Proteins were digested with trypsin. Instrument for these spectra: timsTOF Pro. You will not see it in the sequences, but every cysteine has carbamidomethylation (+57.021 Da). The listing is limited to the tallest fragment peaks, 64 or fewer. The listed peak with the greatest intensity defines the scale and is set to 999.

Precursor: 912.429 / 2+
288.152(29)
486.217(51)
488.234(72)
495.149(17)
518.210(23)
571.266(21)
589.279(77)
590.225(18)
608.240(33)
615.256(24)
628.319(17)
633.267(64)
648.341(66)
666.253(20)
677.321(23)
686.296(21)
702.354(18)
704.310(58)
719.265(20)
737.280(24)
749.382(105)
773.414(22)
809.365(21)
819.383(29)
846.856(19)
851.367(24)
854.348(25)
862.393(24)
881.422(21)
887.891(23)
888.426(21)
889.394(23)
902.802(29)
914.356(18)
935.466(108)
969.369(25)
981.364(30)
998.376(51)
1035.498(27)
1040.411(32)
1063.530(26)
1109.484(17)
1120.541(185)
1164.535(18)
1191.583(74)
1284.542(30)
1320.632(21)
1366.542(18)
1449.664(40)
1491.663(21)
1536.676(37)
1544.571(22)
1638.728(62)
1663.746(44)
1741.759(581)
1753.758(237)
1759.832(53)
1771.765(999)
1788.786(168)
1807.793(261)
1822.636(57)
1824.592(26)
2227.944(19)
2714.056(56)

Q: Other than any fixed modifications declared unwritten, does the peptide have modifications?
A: Nope.

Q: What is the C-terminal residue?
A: That is lysine (K).

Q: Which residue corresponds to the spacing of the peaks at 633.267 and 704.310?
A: The distance between the peaks is 71.043, which fits the residue mass of alanine (A), 71.037.

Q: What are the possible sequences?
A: SVTSEEAGQWTCLVEK - 0.99

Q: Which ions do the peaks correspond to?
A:
1120.54	y9
935.47	y7
749.38	y6
1191.58	y10
648.34	y5
633.27	b6
704.31	b7
486.22	b5-H2O
1449.66	y12
1536.68	y13
288.15	b3
819.38	y14++
1063.53	y8
615.26	b6-H2O
889.39	b9
1320.63	y11
686.30	b7-H2O

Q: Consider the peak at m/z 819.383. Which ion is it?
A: m/z: 819.383 | Ion: y14++ | Description: the last 14 residues (TSEEAGQWTCLVEK), charge 2+